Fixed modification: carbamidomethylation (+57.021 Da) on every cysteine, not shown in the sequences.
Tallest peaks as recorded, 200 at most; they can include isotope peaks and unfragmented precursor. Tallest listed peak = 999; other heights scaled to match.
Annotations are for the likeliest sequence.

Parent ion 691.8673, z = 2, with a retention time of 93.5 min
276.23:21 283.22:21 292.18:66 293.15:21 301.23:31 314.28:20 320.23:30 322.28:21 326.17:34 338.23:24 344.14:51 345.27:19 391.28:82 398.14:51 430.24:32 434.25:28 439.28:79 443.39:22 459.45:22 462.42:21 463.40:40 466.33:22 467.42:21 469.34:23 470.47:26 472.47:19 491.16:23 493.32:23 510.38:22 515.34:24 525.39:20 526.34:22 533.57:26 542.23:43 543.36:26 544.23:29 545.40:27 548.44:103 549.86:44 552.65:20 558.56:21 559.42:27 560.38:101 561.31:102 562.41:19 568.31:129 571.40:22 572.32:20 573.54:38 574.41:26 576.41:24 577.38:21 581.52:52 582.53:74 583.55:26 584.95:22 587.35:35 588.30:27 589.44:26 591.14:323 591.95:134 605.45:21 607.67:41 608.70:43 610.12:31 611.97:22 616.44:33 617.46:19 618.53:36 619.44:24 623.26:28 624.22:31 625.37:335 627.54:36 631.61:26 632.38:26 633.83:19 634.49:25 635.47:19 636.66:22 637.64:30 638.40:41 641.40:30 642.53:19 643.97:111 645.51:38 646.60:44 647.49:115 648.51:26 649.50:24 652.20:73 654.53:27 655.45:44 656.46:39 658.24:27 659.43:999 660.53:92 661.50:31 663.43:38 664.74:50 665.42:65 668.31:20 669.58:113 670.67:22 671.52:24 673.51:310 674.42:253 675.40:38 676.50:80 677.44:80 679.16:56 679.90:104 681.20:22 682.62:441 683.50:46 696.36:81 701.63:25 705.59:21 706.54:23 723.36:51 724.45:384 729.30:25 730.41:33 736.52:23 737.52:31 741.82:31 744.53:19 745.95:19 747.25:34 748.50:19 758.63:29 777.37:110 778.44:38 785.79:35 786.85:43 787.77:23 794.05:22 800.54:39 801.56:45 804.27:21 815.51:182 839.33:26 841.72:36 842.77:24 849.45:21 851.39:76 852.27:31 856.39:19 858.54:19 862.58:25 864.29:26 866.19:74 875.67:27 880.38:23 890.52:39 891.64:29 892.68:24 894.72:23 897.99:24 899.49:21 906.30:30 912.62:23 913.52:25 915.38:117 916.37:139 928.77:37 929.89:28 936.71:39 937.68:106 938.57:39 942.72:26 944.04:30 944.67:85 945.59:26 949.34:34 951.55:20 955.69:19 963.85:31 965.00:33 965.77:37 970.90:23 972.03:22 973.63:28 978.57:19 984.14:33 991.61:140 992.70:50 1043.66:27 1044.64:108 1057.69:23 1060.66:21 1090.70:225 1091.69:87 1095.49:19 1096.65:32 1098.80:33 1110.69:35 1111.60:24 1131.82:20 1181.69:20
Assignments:
  276.23 y2
  326.17 b3
  434.25 y4
  439.28 b4
  568.31 b5
  625.37 b6
  641.40 y7-H2O
  659.43 y7
  660.53 y7 iso1
  682.62 precursor-H2O++
  724.45 b7
  815.51 y9
  944.67 y10
  945.59 y10 iso1
Call: [+26.0157]-VAELEGVPGASATR (confidence 40%)
Neutral mass: 1381.720 Da

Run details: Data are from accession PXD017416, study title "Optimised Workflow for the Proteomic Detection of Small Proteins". Origin (species): Bacillus subtilis subsp. subtilis str. 168. Sample conditions: strain: 168 trp+; material: cells; extract: trypsin digest; method: LTQ Orbitrap Elite, CID. Digestion of the proteins employed trypsin. Fragmentation mode: CID. The fragment scans are low resolution (about ±0.5 m/z).